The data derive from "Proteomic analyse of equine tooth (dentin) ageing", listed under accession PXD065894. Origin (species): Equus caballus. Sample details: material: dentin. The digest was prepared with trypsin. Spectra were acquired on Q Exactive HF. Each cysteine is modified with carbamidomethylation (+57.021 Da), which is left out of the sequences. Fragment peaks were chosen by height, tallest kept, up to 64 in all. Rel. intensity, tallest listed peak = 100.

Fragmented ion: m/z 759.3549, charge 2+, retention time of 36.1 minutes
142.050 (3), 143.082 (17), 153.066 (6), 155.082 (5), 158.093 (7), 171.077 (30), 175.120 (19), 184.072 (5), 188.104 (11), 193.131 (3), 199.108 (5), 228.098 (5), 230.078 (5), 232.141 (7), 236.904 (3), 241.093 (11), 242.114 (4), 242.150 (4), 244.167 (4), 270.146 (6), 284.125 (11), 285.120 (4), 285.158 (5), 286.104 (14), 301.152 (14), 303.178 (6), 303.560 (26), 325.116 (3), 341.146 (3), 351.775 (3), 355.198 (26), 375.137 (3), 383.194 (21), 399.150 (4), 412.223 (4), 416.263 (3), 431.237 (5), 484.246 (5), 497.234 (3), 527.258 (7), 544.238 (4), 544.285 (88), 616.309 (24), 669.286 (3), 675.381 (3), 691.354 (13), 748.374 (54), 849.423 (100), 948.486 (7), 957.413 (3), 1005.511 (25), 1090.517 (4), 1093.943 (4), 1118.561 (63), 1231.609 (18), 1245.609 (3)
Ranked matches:
1. GDGGP(+15.99)P(+15.99)GVTGFP(+15.99)GAAGR (90%)
Modified residues: oxidation on P5, oxidation on P6 and oxidation on P12
Elemental formula: C63H96N20O24
Precursor mass error: +3.0 ppm
Source protein: Collagen type I alpha 2 chain (COL1A2, F6RTI8)
Protein's organism: Equus caballus
Neutral mass: 1516.695 Da
Peak annotations: 849.42 = y(9), 544.29 = y(6), 1118.56 = y(12), 748.37 = y(8), 171.08 = GP(+15.99) internal, 1005.51 = y(11), 616.31 = y(13)^2, 383.19 = P(+15.99)P(+15.99)GV internal, 175.12 = y(1), 1231.61 = y(13), 143.08 = AA internal, 691.35 = y(7), 284.13 = GP(+15.99)P(+15.99) internal, 527.26 = y(6)-NH3, 948.49 = y(10), 158.09 = y(1)-NH3, 232.14 = y(2), 303.18 = y(3), 270.15 = P(+15.99)GV internal, 228.10 = GGP(+15.99) internal, 431.24 = y(5), 230.08 = b(3), 242.11 = P(+15.99)GA internal, 669.29 = b(8), 341.15 = GGP(+15.99)P(+15.99) internal